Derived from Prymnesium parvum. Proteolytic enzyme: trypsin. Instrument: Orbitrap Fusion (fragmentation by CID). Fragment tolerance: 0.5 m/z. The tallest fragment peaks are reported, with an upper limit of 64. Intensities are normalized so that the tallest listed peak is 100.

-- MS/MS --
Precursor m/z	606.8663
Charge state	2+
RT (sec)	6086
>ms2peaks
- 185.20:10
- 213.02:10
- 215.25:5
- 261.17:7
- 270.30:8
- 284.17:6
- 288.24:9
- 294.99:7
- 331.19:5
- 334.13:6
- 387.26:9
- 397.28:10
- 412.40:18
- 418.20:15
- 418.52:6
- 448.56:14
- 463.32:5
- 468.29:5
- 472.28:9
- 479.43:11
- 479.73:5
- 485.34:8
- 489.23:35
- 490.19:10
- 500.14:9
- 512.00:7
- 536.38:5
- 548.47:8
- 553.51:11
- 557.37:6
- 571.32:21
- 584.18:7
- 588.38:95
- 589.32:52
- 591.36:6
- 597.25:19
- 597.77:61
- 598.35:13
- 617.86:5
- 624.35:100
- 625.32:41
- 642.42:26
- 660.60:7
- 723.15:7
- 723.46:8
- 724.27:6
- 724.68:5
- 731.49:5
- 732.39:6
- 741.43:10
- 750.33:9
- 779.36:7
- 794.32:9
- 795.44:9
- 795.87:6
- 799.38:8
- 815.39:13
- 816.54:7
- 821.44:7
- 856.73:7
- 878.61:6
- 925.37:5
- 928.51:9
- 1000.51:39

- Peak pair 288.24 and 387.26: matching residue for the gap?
  Gap: 99.02 | Match: valine (V) | Residue mass: 99.07

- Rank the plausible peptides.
  VLGSDVAALVLR
Certainty: high
Other contenders: none

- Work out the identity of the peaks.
  624.35,b7-H2O
597.77,precursor-H2O++
625.32,b7-H2O 13C
1000.51,y10
642.42,y6 or b7
571.32,y5 or b6
553.51,y5-H2O or b6-H2O
185.20,a2
741.43,y7
213.02,b2
387.26,y3
472.28,b5
288.24,y2
500.14,y4
557.37,y11++

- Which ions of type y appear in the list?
  y2, y3, y4, y7, y10 and y11.

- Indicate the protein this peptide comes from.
  Enoyl reductase (ER) domain-containing protein (AB1Y20_020531, A0AB34JX70), residues 87 to 98.

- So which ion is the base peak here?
  m/z 624.35 = b7-H2O; the first 7 residues (VLGSDVA), charge 1+ after loss of water.